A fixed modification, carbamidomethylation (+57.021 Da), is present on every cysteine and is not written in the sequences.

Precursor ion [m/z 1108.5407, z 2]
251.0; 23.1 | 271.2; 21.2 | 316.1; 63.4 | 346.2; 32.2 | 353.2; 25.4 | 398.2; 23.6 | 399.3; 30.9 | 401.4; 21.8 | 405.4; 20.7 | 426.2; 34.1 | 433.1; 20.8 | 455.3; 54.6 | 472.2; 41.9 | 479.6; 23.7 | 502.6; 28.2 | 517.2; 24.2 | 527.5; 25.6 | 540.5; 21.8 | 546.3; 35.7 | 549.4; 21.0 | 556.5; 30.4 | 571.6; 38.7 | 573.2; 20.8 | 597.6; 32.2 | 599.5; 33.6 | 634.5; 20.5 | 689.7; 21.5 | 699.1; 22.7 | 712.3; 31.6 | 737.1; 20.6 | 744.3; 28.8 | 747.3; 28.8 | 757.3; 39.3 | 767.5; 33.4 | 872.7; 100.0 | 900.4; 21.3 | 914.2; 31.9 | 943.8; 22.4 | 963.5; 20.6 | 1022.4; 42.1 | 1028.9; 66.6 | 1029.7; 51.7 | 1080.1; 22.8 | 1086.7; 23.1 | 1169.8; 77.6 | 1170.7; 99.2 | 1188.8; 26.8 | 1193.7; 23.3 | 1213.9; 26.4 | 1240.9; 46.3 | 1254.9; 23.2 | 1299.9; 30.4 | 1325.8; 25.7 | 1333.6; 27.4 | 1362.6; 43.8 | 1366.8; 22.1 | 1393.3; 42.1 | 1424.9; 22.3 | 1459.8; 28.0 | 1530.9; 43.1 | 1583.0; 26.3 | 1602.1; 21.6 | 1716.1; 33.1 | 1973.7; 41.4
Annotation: 346.2 [y4+]; 689.7 [y7+ +MVI]; 1028.9 [y10+ +PEI]; 1299.9 [y13+ +GDV]; 1459.8 [y14+ +C]; 1530.9 [y15+ +A]; 1602.1 [y16+ +A]; 757.3 [b8+]; 1188.8 [b12+]; 271.2 [y3-H2O+]; 540.5 [y6-H2O+]; 1029.7 [y10+ isotope]
First choice: SVDEAIAACGDVPEIMVIGGGR
Confidence in the match: 0.60
Observed mass: 2215.067 Da

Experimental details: The digestion used trypsin. Fragmentation was done with HCD. Low-resolution MS/MS; allow 0.5 m/z on fragment masses.